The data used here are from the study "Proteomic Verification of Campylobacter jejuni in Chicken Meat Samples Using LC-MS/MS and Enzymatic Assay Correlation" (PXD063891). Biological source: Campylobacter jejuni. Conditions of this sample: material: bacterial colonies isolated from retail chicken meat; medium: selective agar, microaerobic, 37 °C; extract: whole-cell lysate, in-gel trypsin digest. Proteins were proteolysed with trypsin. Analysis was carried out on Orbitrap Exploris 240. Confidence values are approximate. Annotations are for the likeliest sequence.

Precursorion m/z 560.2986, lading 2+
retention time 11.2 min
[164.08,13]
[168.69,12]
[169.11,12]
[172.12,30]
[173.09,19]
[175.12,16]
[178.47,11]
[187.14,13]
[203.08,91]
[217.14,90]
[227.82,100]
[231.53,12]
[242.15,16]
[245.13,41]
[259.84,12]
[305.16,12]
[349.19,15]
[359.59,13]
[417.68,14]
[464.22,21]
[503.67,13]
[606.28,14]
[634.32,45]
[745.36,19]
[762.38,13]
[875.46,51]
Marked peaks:
y_3 349.19
y_4 464.22
y_6 634.32
y_7 762.38
y_8 875.46
b_2 245.13
y_7-NH3 745.36
a_2 217.14
internal-MA 203.08
internal-LQ 242.15
Ranked matches:
  MLLQAVDMAK (99%)
Calculated mass: 1118.5828 Da | Precursor error: -0.1 ppm | Matched intensity: 56% | Backbone bonds with an ion: 5 of 9 | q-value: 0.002 | Stretches of unproven order: M1-L2, A5-V6, M8-K10